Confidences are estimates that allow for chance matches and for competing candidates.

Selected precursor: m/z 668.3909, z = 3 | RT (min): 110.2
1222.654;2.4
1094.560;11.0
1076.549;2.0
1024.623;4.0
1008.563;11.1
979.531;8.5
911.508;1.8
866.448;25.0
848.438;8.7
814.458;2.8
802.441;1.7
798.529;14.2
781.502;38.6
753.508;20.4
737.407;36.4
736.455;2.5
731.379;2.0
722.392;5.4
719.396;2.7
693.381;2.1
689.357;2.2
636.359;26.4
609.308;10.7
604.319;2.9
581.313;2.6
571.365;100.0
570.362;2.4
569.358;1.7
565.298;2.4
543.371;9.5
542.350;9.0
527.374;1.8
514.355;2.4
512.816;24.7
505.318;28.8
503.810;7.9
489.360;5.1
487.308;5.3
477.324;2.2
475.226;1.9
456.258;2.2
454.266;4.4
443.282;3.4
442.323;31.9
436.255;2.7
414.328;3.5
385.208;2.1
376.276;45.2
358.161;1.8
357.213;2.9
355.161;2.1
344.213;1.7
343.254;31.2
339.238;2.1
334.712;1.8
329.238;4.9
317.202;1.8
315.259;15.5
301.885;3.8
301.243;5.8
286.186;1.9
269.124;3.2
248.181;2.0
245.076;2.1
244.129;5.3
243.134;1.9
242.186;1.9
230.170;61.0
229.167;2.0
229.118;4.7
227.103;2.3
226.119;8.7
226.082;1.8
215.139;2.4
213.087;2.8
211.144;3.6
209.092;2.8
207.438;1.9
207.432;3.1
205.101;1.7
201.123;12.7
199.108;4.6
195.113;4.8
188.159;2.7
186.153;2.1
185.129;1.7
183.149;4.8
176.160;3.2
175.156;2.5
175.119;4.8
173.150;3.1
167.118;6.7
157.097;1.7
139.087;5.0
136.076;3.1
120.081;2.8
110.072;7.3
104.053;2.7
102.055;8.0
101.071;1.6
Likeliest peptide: IVEPLK[+229.1629]DIETMEK[+229.1629], very strong
Chemical formula: C84[13C]8H157N17[15N]2O27S | Mass error: +4.1 ppm | Share of listed intensity explained: 38% | Bond coverage: 7 of 12 | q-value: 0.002 | Organism: Mus musculus | Observed mass: 2002.151 Da | Order taken from the database: I1-K6
Fragment ions: 102.055: Imm-E | 104.053: Imm-M | 230.170: tag ion | 358.161: internal-DIE | 376.276: y1 | 487.308: y2-H2O | 503.810: b7-H2O^2+ | 505.318: y2 | 512.816: b7^2+ | 569.358: b8^2+ | 636.359: y3 | 719.396: y4-H2O | 737.407: y4 | 848.438: y5-H2O | 866.448: y5 | 979.531: y6 | 1024.623: b7 | 1076.549: y7-H2O | 1094.560: y7

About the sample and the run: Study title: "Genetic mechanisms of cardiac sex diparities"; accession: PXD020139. The sample originates from Mus musculus. The sample: material: heart; mixed conditions: sexes and strains or genotypes in one TMT set; fraction: 3. Proteolysis was carried out with trypsin. Spectra from Q Exactive HF, fragmentation method HCD.